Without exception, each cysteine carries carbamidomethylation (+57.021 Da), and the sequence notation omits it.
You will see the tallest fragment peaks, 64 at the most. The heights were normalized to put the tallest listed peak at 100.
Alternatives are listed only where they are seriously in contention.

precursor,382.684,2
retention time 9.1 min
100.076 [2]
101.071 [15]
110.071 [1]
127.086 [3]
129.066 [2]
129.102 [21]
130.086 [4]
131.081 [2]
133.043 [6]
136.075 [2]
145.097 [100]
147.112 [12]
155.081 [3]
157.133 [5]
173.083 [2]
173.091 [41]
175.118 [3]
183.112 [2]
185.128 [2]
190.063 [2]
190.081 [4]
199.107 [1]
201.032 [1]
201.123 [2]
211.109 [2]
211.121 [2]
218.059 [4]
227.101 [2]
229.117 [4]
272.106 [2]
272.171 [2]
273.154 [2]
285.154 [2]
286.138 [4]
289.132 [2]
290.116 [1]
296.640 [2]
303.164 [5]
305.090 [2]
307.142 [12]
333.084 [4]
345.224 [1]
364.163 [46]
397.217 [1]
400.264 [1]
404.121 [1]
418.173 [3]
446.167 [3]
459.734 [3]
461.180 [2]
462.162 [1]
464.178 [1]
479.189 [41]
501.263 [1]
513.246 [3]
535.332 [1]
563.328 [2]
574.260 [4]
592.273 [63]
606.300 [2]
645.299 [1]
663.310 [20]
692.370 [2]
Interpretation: TALDGCK
Conf.: very high
Calculated monoisotopic mass: 763.3534 Da | Bonds covered: 6 of 6 | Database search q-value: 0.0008 | Neutral mass: 763.353 Da
Labelled peaks:
100.076 [2] ?
101.071 [15] ?
110.071 [1] ?
127.086 [3] ?
129.066 [2] ?
129.102 [21] y1-18
130.086 [4] y1-17
131.081 [2] ?
133.043 [6] C(cam) immonium
136.075 [2] ?
145.097 [100] a2
147.112 [12] y1
155.081 [3] b2-18
157.133 [5] internal-AL-28
173.083 [2] ?
173.091 [41] b2
175.118 [3] ?
183.112 [2] ?
185.128 [2] internal-AL
190.063 [2] internal-GC-28
190.081 [4] ?
199.107 [1] ?
201.032 [1] ?
201.123 [2] internal-LD-28
211.109 [2] ?
211.121 [2] ?
218.059 [4] internal-GC
227.101 [2] ?
229.117 [4] internal-LD
272.106 [2] ?
272.171 [2] ?
273.154 [2] ?
285.154 [2] ?
286.138 [4] internal-LDG
289.132 [2] y2-18
290.116 [1] y2-17
296.640 [2] y5^2
303.164 [5] ?
305.090 [2] ?
307.142 [12] y2
333.084 [4] internal-DGC
345.224 [1] ?
364.163 [46] y3
397.217 [1] ?
400.264 [1] ?
404.121 [1] ?
418.173 [3] ?
446.167 [3] internal-LDGC
459.734 [3] ?
461.180 [2] y4-18
462.162 [1] y4-17
464.178 [1] ?
479.189 [41] y4
501.263 [1] ?
513.246 [3] ?
535.332 [1] ?
563.328 [2] ?
574.260 [4] y5-18
592.273 [63] y5
606.300 [2] ?
645.299 [1] y6-18
663.310 [20] y6
692.370 [2] ?

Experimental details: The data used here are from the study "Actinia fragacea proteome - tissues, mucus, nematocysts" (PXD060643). Sample species: Actinia fragacea. The sample: extract: SDT buffer protein extract, trypsin digest. Proteolytic enzyme: trypsin. Data acquired on Q Exactive HF.